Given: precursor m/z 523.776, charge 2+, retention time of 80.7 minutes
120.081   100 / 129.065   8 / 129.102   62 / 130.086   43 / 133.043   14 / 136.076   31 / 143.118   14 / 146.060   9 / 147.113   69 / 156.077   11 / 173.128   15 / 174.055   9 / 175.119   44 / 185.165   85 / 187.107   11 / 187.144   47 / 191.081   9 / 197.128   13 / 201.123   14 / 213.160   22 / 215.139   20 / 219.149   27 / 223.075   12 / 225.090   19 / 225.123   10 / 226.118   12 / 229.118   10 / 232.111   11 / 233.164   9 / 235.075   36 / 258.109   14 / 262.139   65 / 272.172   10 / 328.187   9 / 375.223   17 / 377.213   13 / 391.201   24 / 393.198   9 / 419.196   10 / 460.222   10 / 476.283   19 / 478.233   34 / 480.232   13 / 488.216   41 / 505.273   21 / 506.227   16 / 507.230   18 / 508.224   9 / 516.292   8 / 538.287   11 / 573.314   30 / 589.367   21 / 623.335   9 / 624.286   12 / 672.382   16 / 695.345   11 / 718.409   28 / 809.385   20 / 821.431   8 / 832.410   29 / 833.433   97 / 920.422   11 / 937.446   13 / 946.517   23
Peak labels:
m/z 120.08: imm F
m/z 133.04: imm C(cam)
m/z 175.12: y1
m/z 187.14: a2
m/z 197.13: b2-H2O
m/z 215.14: b2
m/z 272.17: y2
m/z 516.29: y4
m/z 573.31: y5
m/z 672.38: y6
m/z 832.41: y7
Sequence: TLC(+57.02)VGPFPR
Probability correct: 99%
Modifications: carbamidomethylation on C3 | Cleavages seen: 6 of 8 | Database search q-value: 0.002 | Protein match: Activated CDC42 kinase 1 (TNK2, Q07912) | Organism: Homo sapiens | Measured neutral mass: 1045.537 Da

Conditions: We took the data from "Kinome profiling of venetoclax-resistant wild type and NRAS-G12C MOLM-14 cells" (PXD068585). The specimen is from Homo sapiens. Conditions of this sample: strain: MOLM-14; material: cells; genotype: NRAS G12C; extract: multiplexed kinase inhibitor bead enrichment. Enzymatic digestion was performed using trypsin. Instrument: Q Exactive HF, HCD.